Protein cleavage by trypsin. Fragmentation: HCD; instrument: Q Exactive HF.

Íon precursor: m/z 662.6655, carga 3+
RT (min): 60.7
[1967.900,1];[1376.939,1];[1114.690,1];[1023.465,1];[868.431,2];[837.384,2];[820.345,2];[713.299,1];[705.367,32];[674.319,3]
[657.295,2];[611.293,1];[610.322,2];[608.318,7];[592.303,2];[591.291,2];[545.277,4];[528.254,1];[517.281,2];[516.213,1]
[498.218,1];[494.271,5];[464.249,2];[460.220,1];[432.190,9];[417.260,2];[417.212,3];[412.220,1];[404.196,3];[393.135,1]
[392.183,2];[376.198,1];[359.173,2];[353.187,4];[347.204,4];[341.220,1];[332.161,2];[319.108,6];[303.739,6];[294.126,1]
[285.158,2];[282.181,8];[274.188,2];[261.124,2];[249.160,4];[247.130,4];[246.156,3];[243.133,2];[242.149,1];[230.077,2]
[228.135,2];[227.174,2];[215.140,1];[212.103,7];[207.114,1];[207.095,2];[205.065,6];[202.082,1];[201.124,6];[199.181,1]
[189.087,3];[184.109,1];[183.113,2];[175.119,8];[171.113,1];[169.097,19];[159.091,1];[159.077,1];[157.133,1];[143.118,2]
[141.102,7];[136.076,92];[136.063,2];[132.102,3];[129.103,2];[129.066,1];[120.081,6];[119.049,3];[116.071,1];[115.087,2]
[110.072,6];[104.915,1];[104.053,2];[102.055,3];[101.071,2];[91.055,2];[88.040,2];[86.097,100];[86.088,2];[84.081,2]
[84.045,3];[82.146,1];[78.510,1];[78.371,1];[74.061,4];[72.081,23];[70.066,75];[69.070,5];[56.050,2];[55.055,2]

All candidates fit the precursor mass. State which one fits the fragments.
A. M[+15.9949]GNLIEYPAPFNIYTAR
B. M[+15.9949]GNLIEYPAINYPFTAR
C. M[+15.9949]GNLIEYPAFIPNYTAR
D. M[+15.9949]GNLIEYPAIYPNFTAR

The answer is D. b and y ions with a match: 9 for A, 11 for B, 9 for C and 14 for D.

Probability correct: 0.99
Ion assignments: 70.07: immonium P | 74.06: immonium T | 84.05: immonium E-H2O | 86.10: immonium L/I | 102.06: immonium E | 104.05: immonium M | 120.08: immonium F | 136.08: immonium Y | 141.10: int PA-CO | 169.10: int PA | 175.12: y1+ | 184.11: int PN-CO | 199.18: int LI-CO | 205.07: b2+ | 212.10: int PN | 215.14: int IE-CO | 227.17: int LI | 228.14: int NL | 243.13: int IE | 246.16: y2+ | 261.12: int YP | 282.18: int PAI | 285.16: int GNL | 319.11: b3+ | 332.16: int YPA | 341.22: int NLI | 347.20: y3+ | 353.19: y6++ | 359.17: int PNF | 404.20: a4+ | 432.19: b4+ | 460.22: int PNFT | 494.27: y4+ | 517.28: a5+ | 528.25: b5-NH3+ | 545.28: b5+ | 591.29: y5-NH3+ | 608.32: y5+ | 610.32: b6-CH4SO+ | 657.30: b6-NH3+ | 674.32: b6+ | 705.37: y6+ | 820.35: b7-NH3+ | 837.38: b7+ | 868.43: y7+